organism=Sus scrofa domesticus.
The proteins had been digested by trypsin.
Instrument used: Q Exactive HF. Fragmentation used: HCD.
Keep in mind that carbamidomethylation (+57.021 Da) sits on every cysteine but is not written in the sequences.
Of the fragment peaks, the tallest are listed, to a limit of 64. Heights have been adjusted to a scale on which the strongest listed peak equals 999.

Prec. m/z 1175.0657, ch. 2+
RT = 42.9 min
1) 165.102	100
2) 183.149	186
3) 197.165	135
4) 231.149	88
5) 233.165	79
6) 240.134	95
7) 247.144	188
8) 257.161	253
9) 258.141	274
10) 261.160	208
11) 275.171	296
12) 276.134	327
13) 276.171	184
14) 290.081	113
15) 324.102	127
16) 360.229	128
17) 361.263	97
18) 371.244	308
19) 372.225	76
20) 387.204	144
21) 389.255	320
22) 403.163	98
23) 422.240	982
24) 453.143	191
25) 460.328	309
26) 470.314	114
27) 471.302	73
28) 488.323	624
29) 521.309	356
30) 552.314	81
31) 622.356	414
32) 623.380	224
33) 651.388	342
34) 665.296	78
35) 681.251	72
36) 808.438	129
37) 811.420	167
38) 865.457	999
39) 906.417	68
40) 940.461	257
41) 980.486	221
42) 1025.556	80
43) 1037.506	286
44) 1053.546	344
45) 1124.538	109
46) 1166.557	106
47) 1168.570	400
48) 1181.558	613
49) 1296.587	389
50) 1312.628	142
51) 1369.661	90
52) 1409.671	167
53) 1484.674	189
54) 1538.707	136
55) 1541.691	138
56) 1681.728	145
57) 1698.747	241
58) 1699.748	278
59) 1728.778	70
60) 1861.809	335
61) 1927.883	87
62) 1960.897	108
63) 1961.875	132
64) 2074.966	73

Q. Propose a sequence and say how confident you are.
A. KFLVYCEIDGSGN(+0.98)GWTVFQK
Estimated confidence: very strong

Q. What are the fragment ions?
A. int FL-CO = 233.165, int VF = 247.144, y2-H2O = 257.161, int FL = 261.160, y2 = 275.171, int FQ = 276.134, b2 = 276.171, int CE = 290.081, int YC = 324.102, int FLV = 360.229, a3 = 361.263, b3-H2O = 371.244, b3-NH3 = 372.225, int WTV = 387.204, b3 = 389.255, int CEI = 403.163, y3 = 422.240, int YCE = 453.143, a4 = 460.328, b4-H2O = 470.314, b4-NH3 = 471.302, b4 = 488.323, y4 = 521.309, y5 = 622.356, b5 = 651.388, y6 = 808.438, b6 = 811.420, y7 = 865.457, b7 = 940.461, y8 = 980.486, a8 = 1025.556, y9 = 1037.506, b8 = 1053.546, y10 = 1124.538, parent-NH3++ = 1166.557, b9 = 1168.570, y11 = 1181.558, y12 = 1296.587, b11 = 1312.628, y13 = 1409.671, b13 = 1484.674, y14 = 1538.707, b14 = 1541.691, y15-NH3 = 1681.728, y15 = 1698.747, y15 isotope = 1699.748, y16 = 1861.809, b17 = 1927.883, b18 = 2074.966

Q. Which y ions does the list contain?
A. y2, y3, y4, y5, y6, y7, y8, y9, y10, y11, y12, y13, y14, y15 and y16.

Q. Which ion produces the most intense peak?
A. The peak at m/z 865.457 comes from y7, that is, the last 7 residues (GWTVFQK), charge 1+.

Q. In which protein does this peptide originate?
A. Fibrinogen gamma chain (FGG, A0A8D1JIK3), residues 204 to 223.